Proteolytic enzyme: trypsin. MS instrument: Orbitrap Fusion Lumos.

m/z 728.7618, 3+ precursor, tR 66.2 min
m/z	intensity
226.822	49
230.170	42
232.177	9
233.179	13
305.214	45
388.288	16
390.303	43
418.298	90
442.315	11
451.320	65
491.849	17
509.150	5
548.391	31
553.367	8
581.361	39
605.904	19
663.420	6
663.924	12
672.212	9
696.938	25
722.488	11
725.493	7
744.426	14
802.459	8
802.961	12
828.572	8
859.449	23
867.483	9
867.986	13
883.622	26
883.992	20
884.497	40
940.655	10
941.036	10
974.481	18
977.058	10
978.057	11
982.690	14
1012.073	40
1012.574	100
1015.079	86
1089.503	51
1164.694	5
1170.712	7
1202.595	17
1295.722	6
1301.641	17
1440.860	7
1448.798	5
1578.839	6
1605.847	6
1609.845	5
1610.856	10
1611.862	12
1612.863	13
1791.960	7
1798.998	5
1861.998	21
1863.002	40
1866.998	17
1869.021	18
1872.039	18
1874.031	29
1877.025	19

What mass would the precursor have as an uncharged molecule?
In daltons, 2183.264, from (m/z − 1.00728) × 3.

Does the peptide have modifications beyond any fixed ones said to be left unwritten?
Yes, namely a TMTpro tag on the N-terminus, a TMTpro tag on K9 and a TMTpro tag on K10.

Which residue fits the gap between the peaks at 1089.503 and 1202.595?
For a gap of 113.092, the match is leucine or isoleucine (L/I), with residue mass 113.084.

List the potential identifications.
(tmtpro)-IYYDDDIVK(tmtpro)K(tmtpro) (99%)

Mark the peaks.
418.298,b1
451.320,y1
1089.503,b6
305.214,whole tag
390.303,a1
884.497,y9++ iso1
581.361,b2
548.391,y4++
883.622,y2
859.449,b4
883.992,y9++
605.904,y5++
974.481,b5
1202.595,b7
491.849,y3++
744.426,b3
982.690,y3
867.986,b9++ iso1
802.961,y8++ iso1
442.315,y2++
867.483,b9++
802.459,y8++
553.367,a2
1440.860,y7
663.420,y6++
509.150,YDDD internal

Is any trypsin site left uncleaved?
1 in total, after K9.

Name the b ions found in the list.
b1, b2, b3, b4, b5, b6, b7 and b9.

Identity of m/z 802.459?
That peak, m/z 802.459, is y8++: the last 8 residues (YDDDIVKK), charge 2+.